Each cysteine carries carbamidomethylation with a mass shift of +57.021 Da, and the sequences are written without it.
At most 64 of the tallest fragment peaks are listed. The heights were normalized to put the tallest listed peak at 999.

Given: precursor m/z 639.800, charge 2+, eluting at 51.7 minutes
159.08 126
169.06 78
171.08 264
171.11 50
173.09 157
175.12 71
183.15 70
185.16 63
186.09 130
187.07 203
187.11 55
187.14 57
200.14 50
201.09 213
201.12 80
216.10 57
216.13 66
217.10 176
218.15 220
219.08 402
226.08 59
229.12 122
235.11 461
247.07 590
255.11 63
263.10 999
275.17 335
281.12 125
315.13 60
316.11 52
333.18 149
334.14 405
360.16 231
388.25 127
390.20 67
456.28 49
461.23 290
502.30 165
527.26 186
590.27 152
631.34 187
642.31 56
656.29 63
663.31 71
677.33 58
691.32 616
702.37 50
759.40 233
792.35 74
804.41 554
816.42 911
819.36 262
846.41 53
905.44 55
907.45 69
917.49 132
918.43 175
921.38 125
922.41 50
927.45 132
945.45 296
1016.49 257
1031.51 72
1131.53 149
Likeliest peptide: FDAEGGAENIGAK
Confidence: confident, 99%
Elemental formula: C54H83N15O21; Monoisotopic mass: 1277.5888 Da; Matched intensity: 50%; Measured neutral mass: 1277.585 Da; Stretches of unproven order: A12-K13
Fragment assignments: 159.08 [internal DA-CO]; 171.11 [internal IG]; 173.09 [internal AE-CO]; 186.09 [internal GGA]; 187.07 [internal DA]; 200.14 [y2-H2O]; 201.09 [internal AE]; 201.12 [y2-NH3]; 218.15 [y2]; 235.11 [a2]; 263.10 [b2]; 275.17 [y3]; 315.13 [internal AEN]; 316.11 [internal DAE]; 334.14 [b3]; 388.25 [y4]; 502.30 [y5]; 631.34 [y6]; 702.37 [y7]; 759.40 [y8]; 816.42 [y9]; 927.45 [y10-H2O]; 945.45 [y10]; 1016.49 [y11]; 1131.53 [y12]

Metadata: Digested with trypsin. Which instrument? Q Exactive.